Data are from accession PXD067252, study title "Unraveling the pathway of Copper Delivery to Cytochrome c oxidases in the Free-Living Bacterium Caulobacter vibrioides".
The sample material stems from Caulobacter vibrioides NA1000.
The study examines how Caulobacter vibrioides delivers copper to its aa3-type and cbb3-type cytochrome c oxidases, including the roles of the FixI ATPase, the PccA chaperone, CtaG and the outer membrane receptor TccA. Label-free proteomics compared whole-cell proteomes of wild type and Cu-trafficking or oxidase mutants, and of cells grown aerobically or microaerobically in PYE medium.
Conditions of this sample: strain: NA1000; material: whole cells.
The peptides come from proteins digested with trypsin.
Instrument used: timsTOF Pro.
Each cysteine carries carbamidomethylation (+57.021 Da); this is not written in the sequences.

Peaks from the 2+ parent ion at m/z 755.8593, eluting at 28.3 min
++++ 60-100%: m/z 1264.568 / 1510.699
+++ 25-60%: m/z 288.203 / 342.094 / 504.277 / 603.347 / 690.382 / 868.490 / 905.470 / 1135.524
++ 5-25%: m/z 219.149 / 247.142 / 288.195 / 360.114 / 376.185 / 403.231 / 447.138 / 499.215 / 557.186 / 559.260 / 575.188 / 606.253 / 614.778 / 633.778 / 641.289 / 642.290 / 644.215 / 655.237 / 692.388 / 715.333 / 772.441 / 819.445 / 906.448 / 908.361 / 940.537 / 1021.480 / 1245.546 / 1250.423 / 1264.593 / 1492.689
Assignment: FVENDSQ[Deamidated]SVTDIR
Chance of being right: 85%
Modifications: deamidation on Q7 | Molecular formula: C63H99N17O26 | Calculated monoisotopic mass: 1509.6947 Da | Bonds covered: 9 of 12 | Source protein: RNA polymerase sigma factor RpoD (rpoD, P52324) | Protein positions: 368-380 | Species: Caulobacter vibrioides | Observed mass: 1509.704 Da | Order not fixed by the main ion series: F1-V2, S6-Q7, I12-R13
Assignments:
219.149 a2
247.142 b2
288.203 y2
376.185 b3
403.231 y3
504.277 y4
559.260 y10-H2O(2+)
603.347 y5
690.382 y6
906.448 y8
908.361 b8
1021.480 y9
1135.524 y10
1264.568 y11
1510.699 precursor